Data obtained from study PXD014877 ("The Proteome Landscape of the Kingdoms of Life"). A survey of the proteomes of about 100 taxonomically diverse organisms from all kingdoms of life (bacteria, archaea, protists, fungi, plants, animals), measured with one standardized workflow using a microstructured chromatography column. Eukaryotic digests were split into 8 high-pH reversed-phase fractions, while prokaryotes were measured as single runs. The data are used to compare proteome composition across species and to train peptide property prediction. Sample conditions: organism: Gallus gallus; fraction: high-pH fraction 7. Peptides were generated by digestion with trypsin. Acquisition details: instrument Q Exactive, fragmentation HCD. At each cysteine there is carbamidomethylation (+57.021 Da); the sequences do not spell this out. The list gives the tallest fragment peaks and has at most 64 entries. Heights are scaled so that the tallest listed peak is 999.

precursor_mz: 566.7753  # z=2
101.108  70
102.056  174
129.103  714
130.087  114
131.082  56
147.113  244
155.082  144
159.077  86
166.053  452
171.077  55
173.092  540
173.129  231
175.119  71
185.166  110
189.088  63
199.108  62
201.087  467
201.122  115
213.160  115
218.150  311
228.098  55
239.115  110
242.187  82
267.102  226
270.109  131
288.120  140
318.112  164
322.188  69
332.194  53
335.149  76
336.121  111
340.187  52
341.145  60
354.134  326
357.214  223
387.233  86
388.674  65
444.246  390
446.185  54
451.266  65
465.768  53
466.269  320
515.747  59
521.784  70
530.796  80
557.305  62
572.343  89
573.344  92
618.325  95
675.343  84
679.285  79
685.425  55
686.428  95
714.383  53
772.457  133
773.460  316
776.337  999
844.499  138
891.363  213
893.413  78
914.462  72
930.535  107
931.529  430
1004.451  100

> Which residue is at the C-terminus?
R, that is, arginine.

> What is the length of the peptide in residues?
10 amino acid residues.

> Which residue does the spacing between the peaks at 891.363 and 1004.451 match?
The residue mass of leucine or isoleucine (L/I) is 113.084, which matches the gap of 113.088.

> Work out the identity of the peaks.
175.119: y1 +R; 335.149: y2 +C; 679.285: y6; 776.337: y7 +P; 388.674: y7²⁺; 891.363: y8 +D; 446.185: y8²⁺; 1004.451: y9 +L; 242.187: b2 +KL; 357.214: b3 +D; 340.187: b3-NH3; 101.108: a1; 102.056: E immonium

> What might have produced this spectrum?
  KLDPGSAECR	secure
Further peaks fit a co-eluting peptide: AESASLKPEAK (2+), giving 147.113: y1; 201.087: b2; 218.150: y2; 288.120: b3; 444.246: y4; 572.343: y5; 685.425: y6; 772.457: y7